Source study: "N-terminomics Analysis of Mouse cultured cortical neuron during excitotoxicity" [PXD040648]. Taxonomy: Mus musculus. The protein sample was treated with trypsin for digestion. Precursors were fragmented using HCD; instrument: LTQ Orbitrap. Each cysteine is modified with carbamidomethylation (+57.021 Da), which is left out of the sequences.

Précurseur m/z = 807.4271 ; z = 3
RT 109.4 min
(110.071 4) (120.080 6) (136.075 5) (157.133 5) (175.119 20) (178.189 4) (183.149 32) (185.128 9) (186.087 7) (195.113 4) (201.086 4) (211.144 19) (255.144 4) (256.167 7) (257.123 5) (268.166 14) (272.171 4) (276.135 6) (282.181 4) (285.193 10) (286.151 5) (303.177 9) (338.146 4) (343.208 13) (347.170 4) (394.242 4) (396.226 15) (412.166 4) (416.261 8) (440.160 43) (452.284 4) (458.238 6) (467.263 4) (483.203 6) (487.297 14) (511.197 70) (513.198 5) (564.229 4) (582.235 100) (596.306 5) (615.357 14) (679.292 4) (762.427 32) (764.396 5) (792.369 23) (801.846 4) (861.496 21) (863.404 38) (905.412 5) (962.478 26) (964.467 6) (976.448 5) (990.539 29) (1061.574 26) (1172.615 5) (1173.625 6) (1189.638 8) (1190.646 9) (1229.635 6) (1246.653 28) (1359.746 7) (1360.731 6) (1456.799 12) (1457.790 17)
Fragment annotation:
y(1)	175.119
y(2)	303.177
y(3)	416.261
y(4)	487.297
y(5)	615.357
y(6)	762.427
y(7)	861.496
y(8)	990.539
y(9)	1061.574
y(10)	1189.638
y(11)	1246.653
y(12)	1359.746
y(13)	1456.799
y(2)-NH3	286.151
y(10)-NH3	1172.615
y(11)-NH3	1229.635
int GQA	257.123
int AVP	268.166
int APL	282.181
int EHA	338.146
int FQA	347.170
int PLGQ	396.226
int PLGQA	467.263
int PLGQAE	596.306
Imm-H	110.071
Imm-F	120.080
y(10)-NH3+i	1173.625
y(10)+i	1190.646
y(13)+i	1457.790
Proposed peptides:
- (me2)-M(ox)EHAAPLAVPLGQAEVFQALQR - probable, 90%
PTMs: dimethylation on the N-terminus and oxidation on M1; Error: -3.6 ppm; Neutral mass: 2419.259 Da